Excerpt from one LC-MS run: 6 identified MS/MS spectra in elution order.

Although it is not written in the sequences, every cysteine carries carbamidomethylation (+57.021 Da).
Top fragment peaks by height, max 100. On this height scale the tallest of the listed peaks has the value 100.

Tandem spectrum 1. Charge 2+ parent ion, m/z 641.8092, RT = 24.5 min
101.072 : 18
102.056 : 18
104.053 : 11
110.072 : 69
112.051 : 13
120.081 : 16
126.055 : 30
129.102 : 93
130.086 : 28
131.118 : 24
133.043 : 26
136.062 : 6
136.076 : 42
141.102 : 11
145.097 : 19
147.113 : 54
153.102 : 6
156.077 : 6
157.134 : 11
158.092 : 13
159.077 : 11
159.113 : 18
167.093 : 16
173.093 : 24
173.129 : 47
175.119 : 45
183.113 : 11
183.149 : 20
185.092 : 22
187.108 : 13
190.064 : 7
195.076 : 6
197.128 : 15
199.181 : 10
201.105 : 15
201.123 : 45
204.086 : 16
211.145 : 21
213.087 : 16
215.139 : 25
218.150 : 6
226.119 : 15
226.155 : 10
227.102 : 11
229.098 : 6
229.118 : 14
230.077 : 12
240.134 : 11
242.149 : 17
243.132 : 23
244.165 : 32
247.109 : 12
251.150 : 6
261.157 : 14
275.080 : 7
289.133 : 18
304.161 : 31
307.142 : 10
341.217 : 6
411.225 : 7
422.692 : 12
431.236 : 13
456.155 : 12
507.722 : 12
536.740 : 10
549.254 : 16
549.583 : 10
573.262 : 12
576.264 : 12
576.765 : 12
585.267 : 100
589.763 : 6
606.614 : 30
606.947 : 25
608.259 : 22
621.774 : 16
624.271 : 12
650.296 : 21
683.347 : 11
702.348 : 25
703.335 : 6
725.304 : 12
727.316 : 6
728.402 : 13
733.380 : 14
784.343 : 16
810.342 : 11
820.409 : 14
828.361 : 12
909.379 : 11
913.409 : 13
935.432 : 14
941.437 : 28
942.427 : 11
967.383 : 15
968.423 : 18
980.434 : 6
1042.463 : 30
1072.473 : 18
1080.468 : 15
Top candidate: LPMEEHEGVNK
Estimated probability: 99%
Also possible: none in contention
Mass error: +1.2 ppm
Cleavages seen: 6 of 10
Species: Giardia intestinalis
Order not shown by the fragments: H6-V9
What each peak is: 585.267 y10^2, 129.102 y1-18, 110.072 imm. H, 147.113 y1, 130.086 y1-17, 941.437 y8, 211.145 b2, 183.149 a2, 1072.473 y9, 102.056 imm. E, 261.157 y2, 576.765 y10-18^2 13C, 576.264 y10-18^2, 683.347 y6, 104.053 imm. M, 536.740 y9^2

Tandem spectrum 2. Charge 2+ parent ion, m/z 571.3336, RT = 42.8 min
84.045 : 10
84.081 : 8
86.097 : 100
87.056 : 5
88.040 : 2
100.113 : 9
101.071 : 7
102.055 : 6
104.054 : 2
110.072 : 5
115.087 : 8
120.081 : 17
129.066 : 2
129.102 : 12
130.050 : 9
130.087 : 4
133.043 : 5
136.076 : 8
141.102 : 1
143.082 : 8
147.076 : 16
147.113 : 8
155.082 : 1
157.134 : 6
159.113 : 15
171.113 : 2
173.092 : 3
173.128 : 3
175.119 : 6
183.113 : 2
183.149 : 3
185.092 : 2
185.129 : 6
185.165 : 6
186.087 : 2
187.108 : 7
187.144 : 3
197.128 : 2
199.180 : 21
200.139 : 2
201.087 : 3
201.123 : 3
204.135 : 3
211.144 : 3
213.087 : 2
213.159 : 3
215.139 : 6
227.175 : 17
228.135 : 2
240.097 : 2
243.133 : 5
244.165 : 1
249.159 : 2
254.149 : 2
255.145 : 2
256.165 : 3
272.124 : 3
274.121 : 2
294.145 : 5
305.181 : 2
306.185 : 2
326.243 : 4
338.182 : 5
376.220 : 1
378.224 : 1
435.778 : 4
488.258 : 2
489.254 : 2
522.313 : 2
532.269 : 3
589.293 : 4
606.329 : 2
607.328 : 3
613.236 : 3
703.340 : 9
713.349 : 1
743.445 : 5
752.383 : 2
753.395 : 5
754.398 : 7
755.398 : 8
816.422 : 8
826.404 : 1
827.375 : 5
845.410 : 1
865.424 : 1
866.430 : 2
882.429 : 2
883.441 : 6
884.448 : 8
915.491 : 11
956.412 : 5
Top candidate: IIVLNGPSGSGK
Estimated probability: 99%
Also possible: none in contention
Mass error: +2.1 ppm
Cleavages seen: 7 of 11
Species: Giardia intestinalis
Order not shown by the fragments: P7-S10
What each peak is: 86.097 imm. L/I, 199.180 a2, 227.175 b2, 129.102 y1-18, 915.491 y10, 703.340 y8, 84.081 imm. K-17, 147.113 y1, 816.422 y9, 187.108 y2-17, 87.056 imm. N, 326.243 b3, 589.293 y7, 130.087 y1-17, 204.135 y2, 532.269 y6

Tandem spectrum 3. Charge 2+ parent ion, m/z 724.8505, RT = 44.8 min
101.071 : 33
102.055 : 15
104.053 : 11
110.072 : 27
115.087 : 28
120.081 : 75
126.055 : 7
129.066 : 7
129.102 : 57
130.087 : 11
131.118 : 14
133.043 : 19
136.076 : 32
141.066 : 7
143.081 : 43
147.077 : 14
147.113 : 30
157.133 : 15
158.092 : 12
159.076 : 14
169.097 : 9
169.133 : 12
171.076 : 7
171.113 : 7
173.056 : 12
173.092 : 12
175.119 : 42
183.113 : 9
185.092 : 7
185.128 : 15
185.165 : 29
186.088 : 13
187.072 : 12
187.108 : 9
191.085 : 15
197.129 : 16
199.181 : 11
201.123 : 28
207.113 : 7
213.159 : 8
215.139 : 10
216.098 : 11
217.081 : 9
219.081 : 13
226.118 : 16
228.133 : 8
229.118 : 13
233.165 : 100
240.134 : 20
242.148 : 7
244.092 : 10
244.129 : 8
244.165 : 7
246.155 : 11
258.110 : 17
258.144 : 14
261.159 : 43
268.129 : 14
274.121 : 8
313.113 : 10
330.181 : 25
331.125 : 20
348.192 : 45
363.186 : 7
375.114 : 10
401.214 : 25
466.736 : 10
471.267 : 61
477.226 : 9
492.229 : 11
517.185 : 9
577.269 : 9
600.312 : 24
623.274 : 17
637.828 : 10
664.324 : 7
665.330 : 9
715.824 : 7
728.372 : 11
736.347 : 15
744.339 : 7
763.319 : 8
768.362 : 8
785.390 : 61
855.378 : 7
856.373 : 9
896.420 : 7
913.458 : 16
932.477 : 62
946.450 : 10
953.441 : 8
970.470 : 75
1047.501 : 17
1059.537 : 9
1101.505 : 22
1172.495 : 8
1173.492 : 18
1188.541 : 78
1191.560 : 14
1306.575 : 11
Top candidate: FISMGQGQEPQAR
Estimated probability: 99%
Also possible: none in contention
Mass error: -0.9 ppm
Cleavages seen: 9 of 12
Species: Giardia intestinalis
Order not shown by the fragments: F1-I2, G5-Q6, P10-Q11
What each peak is: 233.165 a2, 1188.541 y11, 120.081 imm. F, 970.470 y9, 471.267 y4, 785.390 y7, 348.192 b3, 261.159 b2, 175.119 y1, 101.071 imm. Q, 330.181 b3-18, 600.312 y5, 1101.505 y10, 102.055 imm. E, 158.092 y1-17, 728.372 y6, 104.053 imm. M, 246.155 y2, 477.226 y9-17^2, 768.362 y7-17, 953.441 y9-17, 896.420 y8-17

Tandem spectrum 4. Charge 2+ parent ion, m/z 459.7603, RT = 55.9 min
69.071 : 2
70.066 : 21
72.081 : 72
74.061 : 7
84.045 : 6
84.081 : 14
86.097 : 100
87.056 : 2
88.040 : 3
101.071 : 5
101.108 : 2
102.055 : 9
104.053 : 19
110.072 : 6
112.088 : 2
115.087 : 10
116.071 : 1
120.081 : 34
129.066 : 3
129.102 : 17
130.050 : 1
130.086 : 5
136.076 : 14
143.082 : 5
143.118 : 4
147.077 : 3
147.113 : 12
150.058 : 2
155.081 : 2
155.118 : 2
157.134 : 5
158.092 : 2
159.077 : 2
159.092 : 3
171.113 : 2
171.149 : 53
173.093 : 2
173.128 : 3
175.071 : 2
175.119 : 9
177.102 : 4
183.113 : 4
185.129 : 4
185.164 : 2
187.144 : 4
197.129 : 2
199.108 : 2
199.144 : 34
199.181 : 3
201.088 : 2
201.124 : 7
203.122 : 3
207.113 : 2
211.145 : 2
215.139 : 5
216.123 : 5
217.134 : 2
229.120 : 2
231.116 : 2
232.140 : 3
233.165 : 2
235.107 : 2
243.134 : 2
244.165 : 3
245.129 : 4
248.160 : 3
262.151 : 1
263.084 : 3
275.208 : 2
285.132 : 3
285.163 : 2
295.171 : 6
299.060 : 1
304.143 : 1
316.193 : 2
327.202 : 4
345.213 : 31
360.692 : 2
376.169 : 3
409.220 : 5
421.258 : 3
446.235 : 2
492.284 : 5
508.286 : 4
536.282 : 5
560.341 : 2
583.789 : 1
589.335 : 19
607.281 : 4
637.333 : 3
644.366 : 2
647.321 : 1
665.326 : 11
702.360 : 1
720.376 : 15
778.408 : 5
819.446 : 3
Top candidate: VVMPFPTK
Estimated probability: 99%
Also possible: none in contention
Mass error: +1.7 ppm
Cleavages seen: 7 of 7
Species: Giardia intestinalis
Order not shown by the fragments: none
What each peak is: 72.081 imm. V, 171.149 a2, 199.144 b2, 120.081 imm. F, 345.213 y3, 70.066 imm. P, 589.335 y5, 104.053 imm. M, 129.102 y1-18, 720.376 y6, 84.081 imm. K-17, 147.113 y1, 74.061 imm. T, 295.171 y5^2, 492.284 y4, 130.086 y1-17, 245.129 int. PF, 327.202 y3-18, 248.160 y2, 203.122 int. VM-28, 819.446 y7, 376.169 int. MPF, 231.116 int. VM, 171.113 int. PT-28, 217.134 int. PF-28, 199.108 int. PT, 101.108 imm. K, 360.692 y6^2, 702.360 y6-18

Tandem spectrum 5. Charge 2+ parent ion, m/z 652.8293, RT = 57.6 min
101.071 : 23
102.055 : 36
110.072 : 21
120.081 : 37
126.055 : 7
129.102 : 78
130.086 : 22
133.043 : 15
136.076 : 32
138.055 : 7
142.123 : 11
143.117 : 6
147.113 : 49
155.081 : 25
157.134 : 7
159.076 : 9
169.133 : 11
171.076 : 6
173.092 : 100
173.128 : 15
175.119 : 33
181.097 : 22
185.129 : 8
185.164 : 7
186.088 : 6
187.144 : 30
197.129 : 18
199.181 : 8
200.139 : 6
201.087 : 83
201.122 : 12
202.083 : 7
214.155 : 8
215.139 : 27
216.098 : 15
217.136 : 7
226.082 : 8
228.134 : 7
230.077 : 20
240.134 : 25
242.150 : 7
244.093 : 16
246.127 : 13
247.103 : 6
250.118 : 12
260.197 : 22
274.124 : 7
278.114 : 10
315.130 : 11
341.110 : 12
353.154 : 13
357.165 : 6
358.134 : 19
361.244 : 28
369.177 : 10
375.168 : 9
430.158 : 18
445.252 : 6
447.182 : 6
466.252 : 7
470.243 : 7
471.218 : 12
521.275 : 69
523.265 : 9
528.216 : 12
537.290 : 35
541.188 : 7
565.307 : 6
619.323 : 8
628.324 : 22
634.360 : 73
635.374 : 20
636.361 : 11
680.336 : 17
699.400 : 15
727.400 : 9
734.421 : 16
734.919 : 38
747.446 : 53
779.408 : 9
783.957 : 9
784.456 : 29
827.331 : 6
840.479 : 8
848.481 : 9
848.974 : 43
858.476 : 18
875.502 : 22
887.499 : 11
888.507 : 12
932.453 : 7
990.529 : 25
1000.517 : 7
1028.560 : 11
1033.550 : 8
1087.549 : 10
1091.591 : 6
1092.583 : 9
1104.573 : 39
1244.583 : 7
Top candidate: AENDQLLCTLK
Estimated probability: 99%
Also possible: none in contention
Mass error: -0.1 ppm
Cleavages seen: 9 of 10
Species: Giardia intestinalis
Order not shown by the fragments: A1-E2
What each peak is: 173.092 a2, 201.087 b2, 129.102 y1-18, 634.360 y5, 521.275 y4, 747.446 y6, 147.113 y1, 1104.573 y9, 102.055 imm. E, 361.244 y3, 990.529 y8, 101.071 imm. Q, 130.086 y1-17, 260.197 y2, 875.502 y7, 358.134 int. NDQ, 430.158 b4, 858.476 y7-17, 133.043 imm. C(cam), 471.218 int. NDQL, 315.130 b3, 1087.549 y9-17, 375.168 int. LCT, 541.188 b5-17

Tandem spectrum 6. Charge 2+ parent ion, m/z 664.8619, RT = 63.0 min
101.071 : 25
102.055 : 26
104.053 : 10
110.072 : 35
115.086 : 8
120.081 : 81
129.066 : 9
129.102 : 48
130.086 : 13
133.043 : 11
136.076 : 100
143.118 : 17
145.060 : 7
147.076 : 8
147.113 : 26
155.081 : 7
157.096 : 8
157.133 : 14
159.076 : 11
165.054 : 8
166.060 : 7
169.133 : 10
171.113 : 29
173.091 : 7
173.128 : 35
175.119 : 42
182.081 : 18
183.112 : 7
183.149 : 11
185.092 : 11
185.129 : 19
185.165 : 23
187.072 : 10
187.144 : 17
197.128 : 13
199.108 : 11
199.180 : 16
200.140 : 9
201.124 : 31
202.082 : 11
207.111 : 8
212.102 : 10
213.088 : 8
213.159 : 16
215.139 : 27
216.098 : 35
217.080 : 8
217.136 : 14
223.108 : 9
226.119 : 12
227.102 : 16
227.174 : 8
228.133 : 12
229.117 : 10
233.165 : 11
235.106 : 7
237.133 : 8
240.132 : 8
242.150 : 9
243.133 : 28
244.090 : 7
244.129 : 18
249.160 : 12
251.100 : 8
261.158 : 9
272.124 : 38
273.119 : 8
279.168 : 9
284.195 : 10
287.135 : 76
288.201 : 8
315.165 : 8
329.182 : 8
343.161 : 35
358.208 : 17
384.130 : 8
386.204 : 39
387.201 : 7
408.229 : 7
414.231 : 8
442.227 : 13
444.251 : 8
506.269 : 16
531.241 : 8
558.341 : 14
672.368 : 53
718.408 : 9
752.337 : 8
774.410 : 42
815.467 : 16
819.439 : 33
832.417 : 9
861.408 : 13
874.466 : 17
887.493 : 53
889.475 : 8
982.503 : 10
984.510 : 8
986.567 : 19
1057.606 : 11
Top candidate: GDVAVLTDNGVIR
Estimated probability: 99%
Also possible: none in contention
Mass error: -0.2 ppm
Cleavages seen: 7 of 12
Species: Giardia intestinalis
Order not shown by the fragments: G1-V3, T7-D8, N9-V11
What each peak is: 887.493 y8, 175.119 y1, 774.410 y7, 272.124 b3, 343.161 b4, 986.567 y9, 244.129 a3, 558.341 y5, 442.227 b5, 1057.606 y10, 444.251 y8^2, 315.165 a4, 288.201 y2, 414.231 a5, 145.060 a2

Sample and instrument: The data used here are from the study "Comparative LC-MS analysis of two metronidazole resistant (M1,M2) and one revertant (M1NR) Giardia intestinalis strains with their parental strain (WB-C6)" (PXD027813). Sample source (organism): Giardia lamblia ATCC 50803. Experimental condition: material: trophozoite cells; medium: TYI-S-33; strain: WB-C6; genotype: parental, metronidazole sensitive. Digestion of the proteins employed trypsin. The peptide ions were fragmented by HCD; the mass spectrometer was Q Exactive Plus.